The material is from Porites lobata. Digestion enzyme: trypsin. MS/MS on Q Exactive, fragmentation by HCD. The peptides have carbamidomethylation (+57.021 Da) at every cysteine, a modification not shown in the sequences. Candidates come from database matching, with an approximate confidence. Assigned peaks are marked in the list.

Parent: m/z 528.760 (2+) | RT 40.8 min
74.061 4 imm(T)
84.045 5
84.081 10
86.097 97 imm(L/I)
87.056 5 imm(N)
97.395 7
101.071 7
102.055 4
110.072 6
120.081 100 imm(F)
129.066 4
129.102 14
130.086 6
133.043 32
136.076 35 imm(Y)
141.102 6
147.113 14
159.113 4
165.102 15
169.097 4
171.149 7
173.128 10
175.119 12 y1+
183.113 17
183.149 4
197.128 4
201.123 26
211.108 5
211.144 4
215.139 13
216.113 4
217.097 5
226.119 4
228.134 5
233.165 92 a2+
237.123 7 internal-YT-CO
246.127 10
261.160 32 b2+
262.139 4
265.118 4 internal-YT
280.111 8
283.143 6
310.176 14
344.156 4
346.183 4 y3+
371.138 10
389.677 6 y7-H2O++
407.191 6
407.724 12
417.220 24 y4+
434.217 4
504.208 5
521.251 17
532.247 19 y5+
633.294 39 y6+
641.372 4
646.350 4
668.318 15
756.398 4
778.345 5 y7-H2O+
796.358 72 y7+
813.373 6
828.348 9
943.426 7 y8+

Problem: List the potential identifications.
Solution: LFYTDANGR
Conf.: 99%

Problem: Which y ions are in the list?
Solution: y1, y3, y4, y5, y6, y7 and y8.

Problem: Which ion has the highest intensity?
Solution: m/z 120.081, ion imm(F), the immonium ion of phenylalanine.

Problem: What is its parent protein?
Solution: alpha-mannosidase (PLOB_00007217, A0ABN8QKX6), residues 1036 to 1044 (other genes whose proteins hold it: 1).